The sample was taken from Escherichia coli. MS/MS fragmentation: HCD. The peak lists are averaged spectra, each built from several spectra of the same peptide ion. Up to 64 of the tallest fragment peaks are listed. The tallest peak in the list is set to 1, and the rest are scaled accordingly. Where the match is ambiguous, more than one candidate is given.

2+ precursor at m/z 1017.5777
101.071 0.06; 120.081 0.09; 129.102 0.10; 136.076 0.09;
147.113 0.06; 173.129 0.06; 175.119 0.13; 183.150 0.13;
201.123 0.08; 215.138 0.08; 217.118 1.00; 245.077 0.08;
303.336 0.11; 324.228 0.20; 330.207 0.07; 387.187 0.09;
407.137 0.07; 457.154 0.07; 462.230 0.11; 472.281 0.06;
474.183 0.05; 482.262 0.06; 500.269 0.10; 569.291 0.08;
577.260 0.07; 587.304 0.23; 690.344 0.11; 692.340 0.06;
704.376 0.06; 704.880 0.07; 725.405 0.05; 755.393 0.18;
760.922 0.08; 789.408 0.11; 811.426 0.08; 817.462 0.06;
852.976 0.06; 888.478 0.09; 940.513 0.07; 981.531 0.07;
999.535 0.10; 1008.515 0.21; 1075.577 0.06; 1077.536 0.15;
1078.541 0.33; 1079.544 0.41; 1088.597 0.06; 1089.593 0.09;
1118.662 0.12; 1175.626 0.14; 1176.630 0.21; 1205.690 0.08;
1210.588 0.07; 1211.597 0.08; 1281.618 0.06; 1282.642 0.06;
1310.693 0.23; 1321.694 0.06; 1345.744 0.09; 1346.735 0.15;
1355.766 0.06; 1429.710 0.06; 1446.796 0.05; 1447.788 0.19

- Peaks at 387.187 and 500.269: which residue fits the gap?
  Delta = 113.082; match: leucine or isoleucine (L/I) (residue mass 113.084).

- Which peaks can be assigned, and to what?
  173.129: a2, 201.123: b2, 217.118: y2, 324.228: internal-PIL, 387.187: b4, 472.281: a5, 482.262: b5-H2O, 500.269: b5, 569.291: b6-H2O, 587.304: b6, 704.376: b14++, 704.880: b14++ M+1, 760.922: b15++, 817.462: b16++, 852.976: b17++, 1310.693: b13

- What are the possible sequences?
  SLEGLSPTNKPSVPILAIPT
Conf.: firm, 99%

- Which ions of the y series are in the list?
  y2.

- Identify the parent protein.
  Lactaldehyde reductase (fucO, P0A9S1), residues 120 to 139.

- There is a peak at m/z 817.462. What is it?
  m/z 817.462 is b16++: the first 16 residues (SLEGLSPTNKPSVPIL), charge 2+.

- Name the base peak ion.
  m/z: 217.118 | Ion: y2 | Description: the last 2 residues (PT), charge 1+